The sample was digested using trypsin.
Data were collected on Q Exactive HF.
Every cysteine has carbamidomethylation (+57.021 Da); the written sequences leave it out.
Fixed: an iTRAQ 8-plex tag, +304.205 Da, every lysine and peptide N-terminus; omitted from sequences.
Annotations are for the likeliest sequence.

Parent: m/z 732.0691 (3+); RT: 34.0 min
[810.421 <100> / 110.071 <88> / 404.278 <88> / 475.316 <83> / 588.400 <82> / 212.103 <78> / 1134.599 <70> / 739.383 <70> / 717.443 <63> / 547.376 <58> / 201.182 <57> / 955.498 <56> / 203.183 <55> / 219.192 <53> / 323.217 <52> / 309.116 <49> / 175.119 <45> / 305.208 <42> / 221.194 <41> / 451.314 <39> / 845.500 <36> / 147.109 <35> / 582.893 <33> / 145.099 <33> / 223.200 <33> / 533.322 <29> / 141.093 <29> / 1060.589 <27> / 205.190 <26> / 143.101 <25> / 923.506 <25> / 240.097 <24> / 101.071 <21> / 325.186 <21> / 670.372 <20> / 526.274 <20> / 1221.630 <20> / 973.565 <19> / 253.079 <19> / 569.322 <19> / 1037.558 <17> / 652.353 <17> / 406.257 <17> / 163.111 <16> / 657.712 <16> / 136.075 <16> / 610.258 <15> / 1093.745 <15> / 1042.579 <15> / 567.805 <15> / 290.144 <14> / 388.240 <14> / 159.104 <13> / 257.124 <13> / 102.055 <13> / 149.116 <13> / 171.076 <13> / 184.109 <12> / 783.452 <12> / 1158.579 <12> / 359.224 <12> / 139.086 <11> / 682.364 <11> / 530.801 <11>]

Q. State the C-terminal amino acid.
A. It is arginine (R).

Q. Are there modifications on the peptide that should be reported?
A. None.

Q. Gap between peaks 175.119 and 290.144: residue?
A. Taking the difference yields 115.025, in agreement with aspartate (D), residue mass 115.027.

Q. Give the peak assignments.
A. {"101.071": "immonium Q", "102.055": "immonium E", "110.071": "immonium H", "175.119": "y1", "184.109": "internal-PN-28", "212.103": "internal-PN", "257.124": "internal-QQ", "290.144": "y2", "325.186": "internal-PNI", "404.278": "b1", "475.316": "b2", "526.274": "y4", "567.805": "y11(2+)", "588.400": "b3", "682.364": "y6", "717.443": "b4", "739.383": "y7", "810.421": "y8", "845.500": "b5", "923.506": "y9", "973.565": "b6", "1037.558": "y10", "1042.579": "b7-18", "1060.589": "b7", "1134.599": "y11", "1221.630": "y12"}

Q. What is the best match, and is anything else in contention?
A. VAIEQQSPNIAGGVHVDR [near certain, 99%]

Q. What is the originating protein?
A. S-adenosylmethionine synthase (C7M84_003584, A0A3R7MAV7), residues 112 to 129.

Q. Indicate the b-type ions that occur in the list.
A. b1, b2, b3, b4, b5, b6 and b7.

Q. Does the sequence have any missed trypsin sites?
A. The peptide contains none.

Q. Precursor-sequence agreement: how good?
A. The calculated m/z is 732.0676, so the error is +2.1 ppm.